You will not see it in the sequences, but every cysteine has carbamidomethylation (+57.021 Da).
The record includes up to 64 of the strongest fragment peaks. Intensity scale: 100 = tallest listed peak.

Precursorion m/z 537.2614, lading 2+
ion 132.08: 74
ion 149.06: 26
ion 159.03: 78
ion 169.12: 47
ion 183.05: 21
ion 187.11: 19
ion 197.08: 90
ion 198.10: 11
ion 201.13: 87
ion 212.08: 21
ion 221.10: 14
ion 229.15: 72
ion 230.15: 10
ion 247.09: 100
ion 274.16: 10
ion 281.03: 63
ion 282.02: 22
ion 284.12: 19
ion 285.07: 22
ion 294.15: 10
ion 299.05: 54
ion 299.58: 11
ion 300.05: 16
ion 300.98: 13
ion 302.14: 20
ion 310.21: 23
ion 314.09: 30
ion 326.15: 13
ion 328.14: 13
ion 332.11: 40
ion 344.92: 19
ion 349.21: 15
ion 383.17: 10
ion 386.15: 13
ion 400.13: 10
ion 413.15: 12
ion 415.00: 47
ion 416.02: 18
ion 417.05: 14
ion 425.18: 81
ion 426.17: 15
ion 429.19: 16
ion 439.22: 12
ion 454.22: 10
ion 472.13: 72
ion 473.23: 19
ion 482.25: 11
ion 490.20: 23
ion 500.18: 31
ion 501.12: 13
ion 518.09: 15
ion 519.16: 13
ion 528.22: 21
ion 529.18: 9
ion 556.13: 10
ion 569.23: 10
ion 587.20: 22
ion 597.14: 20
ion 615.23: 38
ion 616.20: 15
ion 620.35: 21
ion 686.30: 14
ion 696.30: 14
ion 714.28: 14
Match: ESDWPVIDL (confidence 99%)
PTMs: none; Formula: C49H72N10O17; Monoisotopic mass: 1072.5077 Da; Bonds covered: 6 of 8; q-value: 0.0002; Protein: DUF1868 domain-containing protein (Tery_0211, Q119X4); Residues: 238-246; Protein's organism: Trichodesmium erythraeum; Order not shown by the fragments: E1-D3
Ions assigned: y1 132.08 | immonium W 159.03 | y2 247.09 | b3-H2O 314.09 | b3 332.11 | b4-H2O 500.18 | b4-H2O isotope 501.12 | b4 518.09 | precursor-H2O^2 528.22 | y5 556.13 | b5-H2O 597.14 | b5 615.23 | b5 isotope 616.20 | b6-H2O 696.30 | b6 714.28

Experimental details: Material from Trichodesmium erythraeum IMS101 was analysed. Sample conditions: strain: IMS101. Digestion: trypsin. Mass spectrometer used: Orbitrap Fusion. The fragment scans are low resolution (about ±0.5 m/z).